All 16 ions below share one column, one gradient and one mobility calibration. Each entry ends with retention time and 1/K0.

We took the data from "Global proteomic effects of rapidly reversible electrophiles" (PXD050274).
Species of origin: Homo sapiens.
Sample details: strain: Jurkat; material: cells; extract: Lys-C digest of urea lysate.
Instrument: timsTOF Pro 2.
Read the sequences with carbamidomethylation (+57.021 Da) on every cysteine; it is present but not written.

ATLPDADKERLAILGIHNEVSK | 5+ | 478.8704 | 31.0 min | 0.832
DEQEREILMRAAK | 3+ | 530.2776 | 23.6 min | 0.824
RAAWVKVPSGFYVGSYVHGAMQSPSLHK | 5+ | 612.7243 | 33.5 min | 0.925
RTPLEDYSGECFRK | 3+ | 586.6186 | 24.2 min | 0.885
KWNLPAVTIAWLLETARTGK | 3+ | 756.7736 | 50.0 min | 1.041
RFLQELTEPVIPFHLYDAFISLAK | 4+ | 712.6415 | 52.3 min | 0.935
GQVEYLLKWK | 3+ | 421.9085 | 32.9 min | 0.750
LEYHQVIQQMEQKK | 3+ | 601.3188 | 26.8 min | 0.882
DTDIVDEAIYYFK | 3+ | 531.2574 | 48.1 min | 0.829
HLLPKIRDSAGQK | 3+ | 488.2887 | 17.6 min | 0.818
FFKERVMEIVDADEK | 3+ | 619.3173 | 31.4 min | 0.879
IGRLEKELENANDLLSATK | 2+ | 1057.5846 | 33.9 min | 1.246
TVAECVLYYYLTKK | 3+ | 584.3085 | 40.7 min | 0.818
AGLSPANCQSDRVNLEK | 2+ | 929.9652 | 22.4 min | 1.114
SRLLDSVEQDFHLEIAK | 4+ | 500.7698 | 39.7 min | 0.822
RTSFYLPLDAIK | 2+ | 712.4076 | 37.4 min | 1.021